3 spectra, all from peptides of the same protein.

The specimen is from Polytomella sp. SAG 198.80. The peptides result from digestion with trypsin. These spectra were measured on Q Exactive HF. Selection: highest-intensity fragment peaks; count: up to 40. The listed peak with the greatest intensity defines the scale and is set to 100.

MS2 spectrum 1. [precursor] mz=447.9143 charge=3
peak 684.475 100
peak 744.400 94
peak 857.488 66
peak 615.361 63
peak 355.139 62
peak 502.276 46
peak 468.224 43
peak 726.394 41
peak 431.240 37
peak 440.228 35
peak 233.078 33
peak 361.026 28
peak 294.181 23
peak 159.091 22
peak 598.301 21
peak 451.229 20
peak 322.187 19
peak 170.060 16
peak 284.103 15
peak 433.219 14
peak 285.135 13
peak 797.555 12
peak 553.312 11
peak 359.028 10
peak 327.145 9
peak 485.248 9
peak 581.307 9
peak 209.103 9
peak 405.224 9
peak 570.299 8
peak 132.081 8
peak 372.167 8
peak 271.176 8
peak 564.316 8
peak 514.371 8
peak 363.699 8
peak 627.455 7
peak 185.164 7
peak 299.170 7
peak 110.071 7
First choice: WGGALLELAHFK
Estimated probability: 0.99
Labelled peaks: 294.181 [y(2)], 431.240 [y(3)], 502.276 [y(4)], 615.361 [y(5)], 744.400 [y(6)], 857.488 [y(7)], 372.167 [b(4)], 485.248 [b(5)], 726.394 [y(6)-18], 363.699 [y(6)-18^2+], 209.103 [int AH], 285.135 [int HF], 299.170 [int GGAL], 322.187 [int LAH], 451.229 [int ELAH], 110.071 [imm. H], 159.091 [imm. W]
Likely interfering peptide: VLGLIILR/2 at m/z 448.82, with 514.371 [y(4)], 627.455 [y(5)], 684.475 [y(6)], 797.555 [y(7)]

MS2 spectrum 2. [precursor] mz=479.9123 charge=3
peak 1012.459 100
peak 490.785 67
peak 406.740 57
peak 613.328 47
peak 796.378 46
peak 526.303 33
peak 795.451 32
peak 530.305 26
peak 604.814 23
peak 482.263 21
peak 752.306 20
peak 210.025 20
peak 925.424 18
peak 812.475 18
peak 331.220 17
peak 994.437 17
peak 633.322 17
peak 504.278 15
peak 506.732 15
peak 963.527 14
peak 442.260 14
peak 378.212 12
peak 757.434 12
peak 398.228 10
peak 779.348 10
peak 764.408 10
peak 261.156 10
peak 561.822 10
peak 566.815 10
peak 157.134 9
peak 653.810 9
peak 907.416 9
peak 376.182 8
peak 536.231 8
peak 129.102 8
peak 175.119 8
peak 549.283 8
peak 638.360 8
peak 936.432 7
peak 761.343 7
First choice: LQAISEYEKDNK
Estimated probability: 0.99
Labelled peaks: 261.156 [y(2)], 376.182 [y(3)], 504.278 [y(4)], 633.322 [y(5)], 796.378 [y(6)], 925.424 [y(7)], 1012.459 [y(8)], 506.732 [y(8)^2+], 129.102 [y(1)-18], 779.348 [y(6)-17], 907.416 [y(7)-18], 994.437 [y(8)-18], 653.810 [y(11)-18^2+], 536.231 [int YEKD]

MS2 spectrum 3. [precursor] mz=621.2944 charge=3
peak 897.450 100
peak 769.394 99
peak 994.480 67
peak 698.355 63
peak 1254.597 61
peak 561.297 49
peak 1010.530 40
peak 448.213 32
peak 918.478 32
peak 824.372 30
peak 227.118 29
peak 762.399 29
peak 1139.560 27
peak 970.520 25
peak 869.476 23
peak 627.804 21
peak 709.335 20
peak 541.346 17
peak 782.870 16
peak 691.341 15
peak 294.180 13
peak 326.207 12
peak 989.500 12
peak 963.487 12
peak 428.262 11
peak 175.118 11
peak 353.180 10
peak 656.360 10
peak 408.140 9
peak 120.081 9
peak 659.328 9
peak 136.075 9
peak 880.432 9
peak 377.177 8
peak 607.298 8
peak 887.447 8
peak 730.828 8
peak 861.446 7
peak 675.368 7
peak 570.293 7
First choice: APEFYDEIQAHIASDR
Estimated probability: 0.99
Labelled peaks: 175.118 [y(1)], 377.177 [y(3)], 448.213 [y(4)], 561.297 [y(5)], 698.355 [y(6)], 769.394 [y(7)], 897.450 [y(8)], 1010.530 [y(9)], 570.293 [y(10)^2+], 1254.597 [y(11)], 627.804 [y(11)^2+], 709.335 [y(12)^2+], 782.870 [y(13)^2+], 880.432 [y(8)-17], 408.140 [int YDE], 120.081 [imm. F], 136.075 [imm. Y]

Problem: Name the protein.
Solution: Mitochondrial import receptor subunit TOM20 (PPAR00522_LOCUS22464, A0A7S0VMK6, Polytomella parva).

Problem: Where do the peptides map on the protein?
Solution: LQAISEYEKDNK (17-28), WGGALLELAHFK (36-47), APEFYDEIQAHIASDR (131-146).

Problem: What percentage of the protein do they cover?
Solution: The protein has 191 residues and they cover 40 of them (21%).